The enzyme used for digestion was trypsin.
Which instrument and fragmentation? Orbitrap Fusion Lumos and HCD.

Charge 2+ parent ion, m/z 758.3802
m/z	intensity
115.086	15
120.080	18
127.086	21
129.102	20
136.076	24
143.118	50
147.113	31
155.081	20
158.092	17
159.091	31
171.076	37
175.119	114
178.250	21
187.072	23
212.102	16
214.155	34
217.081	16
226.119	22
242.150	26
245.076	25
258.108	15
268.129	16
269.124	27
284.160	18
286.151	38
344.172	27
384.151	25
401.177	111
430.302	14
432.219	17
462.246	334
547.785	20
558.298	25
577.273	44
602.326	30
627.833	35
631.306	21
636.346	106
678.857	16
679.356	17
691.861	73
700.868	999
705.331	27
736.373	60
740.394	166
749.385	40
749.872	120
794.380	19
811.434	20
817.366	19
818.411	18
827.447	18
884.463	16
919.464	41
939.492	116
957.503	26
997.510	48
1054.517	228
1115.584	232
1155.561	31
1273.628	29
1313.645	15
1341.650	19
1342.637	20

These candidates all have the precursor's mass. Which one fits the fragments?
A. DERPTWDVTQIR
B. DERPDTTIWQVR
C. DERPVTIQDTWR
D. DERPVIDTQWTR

Result: C, DERPVTIQDTWR.

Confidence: 0.99
Interpreted peaks: 158.092 = y1-NH3; 159.091 = imm W; 175.119 = y1; 214.155 = internal-IQ-CO; 217.081 = a2; 242.150 = internal-IQ; 245.076 = b2; 286.151 = internal-ER; 344.172 = y2-NH3; 384.151 = b3-NH3; 401.177 = b3; 462.246 = y3; 558.298 = y9++; 577.273 = y4; 627.833 = y10-NH3++; 636.346 = y10++; 691.861 = y11-H2O++; 700.868 = y11++; 705.331 = y5; 749.872 = precursor-NH3++; 811.434 = b7; 818.411 = y6; 919.464 = y7; 939.492 = b8; 1054.517 = b9; 1115.584 = y9; 1155.561 = b10; 1313.645 = a11; 1341.650 = b11